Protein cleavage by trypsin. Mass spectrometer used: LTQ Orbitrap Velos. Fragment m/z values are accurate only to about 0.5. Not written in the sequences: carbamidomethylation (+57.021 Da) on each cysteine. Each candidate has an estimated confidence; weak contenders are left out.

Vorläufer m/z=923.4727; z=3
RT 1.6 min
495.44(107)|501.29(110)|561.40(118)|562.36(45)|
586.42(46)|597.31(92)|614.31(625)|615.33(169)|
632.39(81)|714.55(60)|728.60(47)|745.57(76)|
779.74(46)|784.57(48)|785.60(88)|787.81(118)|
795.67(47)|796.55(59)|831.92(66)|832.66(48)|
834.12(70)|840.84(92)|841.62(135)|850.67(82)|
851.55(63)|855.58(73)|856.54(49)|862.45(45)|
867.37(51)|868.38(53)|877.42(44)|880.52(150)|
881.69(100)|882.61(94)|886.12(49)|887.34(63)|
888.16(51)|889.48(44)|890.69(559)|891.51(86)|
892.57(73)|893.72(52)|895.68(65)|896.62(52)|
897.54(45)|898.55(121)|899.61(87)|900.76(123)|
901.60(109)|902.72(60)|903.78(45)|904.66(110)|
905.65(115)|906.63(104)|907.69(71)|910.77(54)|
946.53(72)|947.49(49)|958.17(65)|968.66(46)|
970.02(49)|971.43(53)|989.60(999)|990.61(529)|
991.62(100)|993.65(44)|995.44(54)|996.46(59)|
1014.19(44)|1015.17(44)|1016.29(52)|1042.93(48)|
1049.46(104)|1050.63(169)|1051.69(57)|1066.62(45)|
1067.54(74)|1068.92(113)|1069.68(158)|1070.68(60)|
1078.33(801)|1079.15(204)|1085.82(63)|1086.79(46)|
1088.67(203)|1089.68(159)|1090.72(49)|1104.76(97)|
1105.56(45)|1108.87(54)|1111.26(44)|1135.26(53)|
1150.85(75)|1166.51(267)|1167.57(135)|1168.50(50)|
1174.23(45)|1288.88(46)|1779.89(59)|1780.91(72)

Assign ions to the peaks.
{"561.40": "y5", "632.39": "y6 +A", "745.57": "y7 +L", "989.60": "y9 +PF", "495.44": "y9^2", "1088.67": "y10 +V", "795.67": "y15^2", "1078.33": "y21^2", "501.29": "b4", "614.31": "b5 +I", "995.44": "b9", "1066.62": "b10 +A", "784.57": "b15^2", "840.84": "b16^2 +L", "1779.89": "b17 +V", "890.69": "b17^2", "1104.76": "b21^2", "597.31": "b5-NH3", "1049.46": "b10-NH3", "562.36": "y5 isotope", "990.61": "y9 isotope", "1089.68": "y10 isotope", "1780.91": "b17 isotope"}

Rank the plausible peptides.
DEQQIPGNIALADDSLVPFLAGETVR
Reliability: 99%

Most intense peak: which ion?
m/z 989.60 is due to y9, that is, the last 9 residues (PFLAGETVR), charge 1+.

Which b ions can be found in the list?
b4, b5, b9, b10, b15, b16, b17 and b21.

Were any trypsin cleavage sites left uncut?
It has none.

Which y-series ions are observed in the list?
y5, y6, y7, y9, y10, y15 and y21.